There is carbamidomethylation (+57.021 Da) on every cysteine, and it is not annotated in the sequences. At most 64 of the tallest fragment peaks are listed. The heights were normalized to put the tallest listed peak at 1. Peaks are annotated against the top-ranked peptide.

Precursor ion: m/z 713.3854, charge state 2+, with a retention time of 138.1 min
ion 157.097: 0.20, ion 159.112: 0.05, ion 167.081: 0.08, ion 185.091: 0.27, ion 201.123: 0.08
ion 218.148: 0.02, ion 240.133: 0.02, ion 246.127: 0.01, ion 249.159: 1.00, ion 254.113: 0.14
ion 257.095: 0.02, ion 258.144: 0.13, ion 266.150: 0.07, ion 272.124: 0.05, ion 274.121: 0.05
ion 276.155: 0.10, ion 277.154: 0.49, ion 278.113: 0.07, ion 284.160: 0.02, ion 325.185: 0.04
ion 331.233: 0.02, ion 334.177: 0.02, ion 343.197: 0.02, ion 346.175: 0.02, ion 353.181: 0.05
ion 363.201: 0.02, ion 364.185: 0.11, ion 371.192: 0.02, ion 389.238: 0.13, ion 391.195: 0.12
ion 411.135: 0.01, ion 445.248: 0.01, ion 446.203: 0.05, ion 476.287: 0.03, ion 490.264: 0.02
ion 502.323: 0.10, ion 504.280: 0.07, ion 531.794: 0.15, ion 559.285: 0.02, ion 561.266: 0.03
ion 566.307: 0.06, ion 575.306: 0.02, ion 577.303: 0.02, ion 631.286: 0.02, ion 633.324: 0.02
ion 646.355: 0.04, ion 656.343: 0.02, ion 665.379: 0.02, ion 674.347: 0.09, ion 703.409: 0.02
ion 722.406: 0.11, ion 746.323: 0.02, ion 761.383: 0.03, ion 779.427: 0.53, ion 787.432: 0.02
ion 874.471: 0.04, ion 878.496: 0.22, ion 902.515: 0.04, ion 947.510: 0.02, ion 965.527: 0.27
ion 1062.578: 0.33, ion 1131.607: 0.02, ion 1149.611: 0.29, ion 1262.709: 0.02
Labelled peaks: internal VG at 157.097; internal SP-H2O at 167.081; internal SP at 185.091; internal LS at 201.123; a2 at 249.159; internal SPS-H2O at 254.113; y2-H2O at 258.144; internal PSV-H2O at 266.150; internal SPS at 272.124; y2 at 276.155; b2 at 277.154; internal GGY at 278.113; internal PSV at 284.160; internal GYL at 334.177; b3-H2O at 346.175; b3 at 364.185; internal SPSV at 371.192; y3 at 389.238; internal GGYL at 391.195; y4 at 502.323; y10²⁺ at 531.794; internal PSVGGY at 561.266; y11-H2O²⁺ at 566.307; y11²⁺ at 575.306; y5 at 665.379; y6 at 722.406; b8 at 761.383; y7 at 779.427; y8 at 878.496; y9-H2O at 947.510; y9 at 965.527; y10 at 1062.578; y11-H2O at 1131.607; y11 at 1149.611
Ranking:
1) YLSPSVGGYLIEK (confidence 0.99)
Modified residues: none
Formula: C67H104N14O20
Mass error: +0.8 ppm
Intensity explained: 86%
Cleavages seen: 10 of 12

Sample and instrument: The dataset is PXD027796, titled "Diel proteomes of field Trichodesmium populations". Peptides were produced with trypsin as the protease. MS/MS acquired on Q Exactive HF.